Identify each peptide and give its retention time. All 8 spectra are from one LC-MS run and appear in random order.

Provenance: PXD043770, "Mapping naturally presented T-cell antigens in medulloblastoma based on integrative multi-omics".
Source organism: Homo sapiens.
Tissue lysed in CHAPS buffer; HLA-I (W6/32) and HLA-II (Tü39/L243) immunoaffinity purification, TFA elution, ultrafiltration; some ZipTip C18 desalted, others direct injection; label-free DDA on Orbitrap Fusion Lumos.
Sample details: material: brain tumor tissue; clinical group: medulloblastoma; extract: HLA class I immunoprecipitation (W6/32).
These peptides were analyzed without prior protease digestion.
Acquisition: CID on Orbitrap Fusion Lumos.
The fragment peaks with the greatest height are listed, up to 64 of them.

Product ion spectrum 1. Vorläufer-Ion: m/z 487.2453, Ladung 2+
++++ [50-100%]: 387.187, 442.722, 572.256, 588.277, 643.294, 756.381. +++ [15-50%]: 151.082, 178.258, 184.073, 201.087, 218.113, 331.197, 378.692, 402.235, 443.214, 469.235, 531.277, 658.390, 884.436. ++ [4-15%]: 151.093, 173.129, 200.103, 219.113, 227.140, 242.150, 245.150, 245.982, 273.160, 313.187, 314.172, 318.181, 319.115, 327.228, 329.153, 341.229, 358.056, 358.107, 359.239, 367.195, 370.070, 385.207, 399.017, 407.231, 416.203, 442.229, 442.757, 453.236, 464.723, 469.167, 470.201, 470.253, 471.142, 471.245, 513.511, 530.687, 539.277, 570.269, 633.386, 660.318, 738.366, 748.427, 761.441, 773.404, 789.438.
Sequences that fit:
* AEIEEALQA | very strong, 99%
Assignments: y2-H2O = 200.103, b2 = 201.087, y2 = 218.113, y3-H2O = 313.187, b3 = 314.172, y3 = 331.197, y4-NH3 = 385.207, y4 = 402.235, int EALQ = 442.229, b4 = 443.214, y5 = 531.277, b5 = 572.256, b6 = 643.294, y6 = 660.318, b7-H2O = 738.366, b7 = 756.381, y7 = 773.404, b8 = 884.436
Elution time: 53.4 minutes

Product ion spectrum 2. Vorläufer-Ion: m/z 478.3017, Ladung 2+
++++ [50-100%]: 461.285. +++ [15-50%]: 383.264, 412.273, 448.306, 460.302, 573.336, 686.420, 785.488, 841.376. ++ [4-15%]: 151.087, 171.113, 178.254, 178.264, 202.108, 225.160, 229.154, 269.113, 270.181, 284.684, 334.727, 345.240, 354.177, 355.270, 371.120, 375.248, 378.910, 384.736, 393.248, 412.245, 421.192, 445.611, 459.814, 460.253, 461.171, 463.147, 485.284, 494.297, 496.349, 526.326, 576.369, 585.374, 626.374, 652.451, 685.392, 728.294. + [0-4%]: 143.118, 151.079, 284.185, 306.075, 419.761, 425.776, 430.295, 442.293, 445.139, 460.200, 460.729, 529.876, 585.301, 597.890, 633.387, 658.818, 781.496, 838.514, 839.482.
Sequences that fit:
* VAVLIREGV | very strong, 99%
Assignments: a2 = 143.118, b2 = 171.113, b3 = 270.181, a4 = 355.270, b4 = 383.264, y7-NH3++ = 384.736, y7++ = 393.248, b8++ = 419.761, y4 = 460.253, b5 = 496.349, y5 = 573.336, b6 = 652.451, y6 = 686.420, b7 = 781.496, y7 = 785.488, b8 = 838.514
Elution time: 51.6 minutes

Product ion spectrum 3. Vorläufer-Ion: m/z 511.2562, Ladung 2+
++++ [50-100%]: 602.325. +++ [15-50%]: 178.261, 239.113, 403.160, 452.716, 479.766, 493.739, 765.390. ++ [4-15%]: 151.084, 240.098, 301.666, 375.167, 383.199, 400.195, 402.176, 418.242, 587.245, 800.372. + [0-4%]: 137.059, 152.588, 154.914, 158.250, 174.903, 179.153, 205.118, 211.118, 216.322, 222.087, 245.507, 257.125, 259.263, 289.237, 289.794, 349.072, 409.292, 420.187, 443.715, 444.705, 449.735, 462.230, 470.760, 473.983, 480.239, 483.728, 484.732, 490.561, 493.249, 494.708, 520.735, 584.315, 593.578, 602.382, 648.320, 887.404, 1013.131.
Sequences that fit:
* QQYPSGRSV | very strong, 99%
Assignments: y2 = 205.118, b2-H2O = 239.113, b2-NH3 = 240.098, b2 = 257.125, y6++ = 301.666, y7++ = 383.199, b7-H2O++ = 400.195, b3-H2O = 402.176, b3-NH3 = 403.160, y4 = 418.242, b3 = 420.187, b8-H2O++ = 443.715, b8++ = 452.716, y6-H2O = 584.315, b5-NH3 = 587.245, y6 = 602.325, y7 = 765.390, b7-NH3 = 800.372, b8-NH3 = 887.404
Elution time: 27.1 minutes

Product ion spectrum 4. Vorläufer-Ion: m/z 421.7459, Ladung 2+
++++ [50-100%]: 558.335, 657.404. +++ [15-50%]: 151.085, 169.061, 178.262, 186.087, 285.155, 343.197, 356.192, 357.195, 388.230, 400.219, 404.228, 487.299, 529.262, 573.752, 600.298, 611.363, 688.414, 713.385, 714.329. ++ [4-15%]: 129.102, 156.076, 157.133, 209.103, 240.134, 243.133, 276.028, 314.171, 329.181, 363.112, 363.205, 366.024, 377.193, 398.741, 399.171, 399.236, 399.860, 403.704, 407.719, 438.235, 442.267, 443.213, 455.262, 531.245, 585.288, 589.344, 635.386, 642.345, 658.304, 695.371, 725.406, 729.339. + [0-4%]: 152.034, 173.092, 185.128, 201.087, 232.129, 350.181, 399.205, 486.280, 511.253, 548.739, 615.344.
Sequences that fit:
* GQVAVRNV | very strong, 99%
Assignments: b2-NH3 = 169.061, b2 = 186.087, y2 = 232.129, b3 = 285.155, b4 = 356.192, b7++ = 363.205, y3 = 388.230, b5-NH3 = 438.235, b5 = 455.262, y4 = 487.299, y5 = 558.335, b6 = 611.363, y6 = 657.404, b7 = 725.406
Elution time: 26.7 minutes

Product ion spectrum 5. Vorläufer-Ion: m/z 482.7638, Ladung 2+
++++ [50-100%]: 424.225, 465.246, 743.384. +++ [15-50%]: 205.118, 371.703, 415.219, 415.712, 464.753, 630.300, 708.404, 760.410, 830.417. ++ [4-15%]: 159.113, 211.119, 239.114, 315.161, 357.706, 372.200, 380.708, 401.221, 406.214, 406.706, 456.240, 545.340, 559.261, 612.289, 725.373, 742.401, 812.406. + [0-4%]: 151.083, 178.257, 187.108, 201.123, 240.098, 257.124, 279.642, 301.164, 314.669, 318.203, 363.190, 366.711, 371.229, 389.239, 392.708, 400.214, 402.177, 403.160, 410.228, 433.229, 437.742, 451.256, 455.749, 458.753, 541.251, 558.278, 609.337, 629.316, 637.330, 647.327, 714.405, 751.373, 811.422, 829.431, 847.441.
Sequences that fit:
* QQYRALSV | very strong, 99%
Assignments: y2-H2O = 187.108, int LS = 201.123, y2 = 205.118, b2-H2O = 239.114, b2-NH3 = 240.098, b2 = 257.124, b4-H2O++ = 279.642, b5-H2O++ = 315.161, y3 = 318.203, y4-H2O = 371.229, b6-H2O++ = 371.703, b6-NH3++ = 372.200, b6++ = 380.708, y4 = 389.239, b3-H2O = 402.177, b3-NH3 = 403.160, b7-H2O++ = 415.219, b7-NH3++ = 415.712, b7++ = 424.225, y5 = 545.340, b4-H2O = 558.278, b4-NH3 = 559.261, b5-H2O = 629.316, b5-NH3 = 630.300, b5 = 647.327, y6 = 708.404, b6-H2O = 742.401, b6-NH3 = 743.384, b6 = 760.410, b7-H2O = 829.431, b7-NH3 = 830.417, b7 = 847.441
Elution time: 40.5 minutes

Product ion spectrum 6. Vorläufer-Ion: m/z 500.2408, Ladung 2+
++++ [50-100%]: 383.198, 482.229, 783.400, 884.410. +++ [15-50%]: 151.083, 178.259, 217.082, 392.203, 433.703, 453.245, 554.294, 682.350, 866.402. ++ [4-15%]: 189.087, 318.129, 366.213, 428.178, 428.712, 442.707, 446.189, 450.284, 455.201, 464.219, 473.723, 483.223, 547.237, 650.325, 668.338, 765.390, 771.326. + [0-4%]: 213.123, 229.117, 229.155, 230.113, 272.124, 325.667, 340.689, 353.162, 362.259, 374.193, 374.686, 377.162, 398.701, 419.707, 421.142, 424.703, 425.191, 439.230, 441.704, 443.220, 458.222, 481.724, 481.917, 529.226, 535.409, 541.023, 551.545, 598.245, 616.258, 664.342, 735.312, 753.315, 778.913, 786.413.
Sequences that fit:
* SETQTSHLP | very strong, 99%
Assignments: a2 = 189.087, b2 = 217.082, y2 = 229.155, int TQ = 230.113, b3 = 318.129, y3 = 366.213, b7-H2O++ = 377.162, y7-H2O++ = 383.198, y7++ = 392.203, b4-H2O = 428.178, b8-H2O++ = 433.703, int TSHL = 439.230, b8++ = 442.707, b4 = 446.189, y4 = 453.245, b5-H2O = 529.226, b5 = 547.237, y5 = 554.294, b6-H2O = 616.258, y6-H2O = 664.342, y6 = 682.350, b7-H2O = 753.315, y7-H2O = 765.390, b7 = 771.326, y7 = 783.400, b8-H2O = 866.402, b8 = 884.410
Elution time: 28.6 minutes

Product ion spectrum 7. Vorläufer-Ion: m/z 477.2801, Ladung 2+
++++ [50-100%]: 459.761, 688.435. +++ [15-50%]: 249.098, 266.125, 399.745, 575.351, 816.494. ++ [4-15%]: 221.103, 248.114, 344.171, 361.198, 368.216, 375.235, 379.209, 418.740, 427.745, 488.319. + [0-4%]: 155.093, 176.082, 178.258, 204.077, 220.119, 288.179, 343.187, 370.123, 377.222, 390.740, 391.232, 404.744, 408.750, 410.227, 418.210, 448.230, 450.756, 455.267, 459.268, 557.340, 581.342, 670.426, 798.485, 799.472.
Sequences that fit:
* HQLSLRTV | very strong, 99%
Assignments: b2-H2O = 248.114, b2-NH3 = 249.098, b2 = 266.125, y5++ = 288.179, b3-H2O = 361.198, b6++ = 368.216, y3 = 375.235, b3 = 379.209, y7-H2O++ = 399.745, y7++ = 408.750, b7-NH3++ = 410.227, b7++ = 418.740, b4-H2O = 448.230, y4 = 488.319, y5-H2O = 557.340, y5 = 575.351, y6-H2O = 670.426, y6 = 688.435, y7-H2O = 798.485, y7-NH3 = 799.472, y7 = 816.494
Elution time: 34.7 minutes

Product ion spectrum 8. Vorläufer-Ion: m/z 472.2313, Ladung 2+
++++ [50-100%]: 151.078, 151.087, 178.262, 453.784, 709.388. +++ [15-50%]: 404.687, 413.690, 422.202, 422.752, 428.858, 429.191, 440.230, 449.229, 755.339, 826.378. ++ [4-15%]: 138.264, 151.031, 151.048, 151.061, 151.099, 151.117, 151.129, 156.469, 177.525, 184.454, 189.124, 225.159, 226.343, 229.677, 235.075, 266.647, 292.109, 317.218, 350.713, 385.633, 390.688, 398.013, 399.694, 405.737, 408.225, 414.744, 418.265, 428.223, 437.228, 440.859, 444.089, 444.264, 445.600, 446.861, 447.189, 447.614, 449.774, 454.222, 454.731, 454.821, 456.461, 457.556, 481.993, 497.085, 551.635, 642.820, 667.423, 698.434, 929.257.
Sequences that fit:
* SM[Oxidation]YQTKAV | very strong, 99%
Assignments: y2 = 189.124, b2 = 235.075, y3 = 317.218, b7-H2O++ = 404.687, b7++ = 413.690, y4 = 418.265, precursor-CH4SO++ = 440.230, y6 = 709.388, b6 = 755.339, b7 = 826.378
Elution time: 22.9 minutes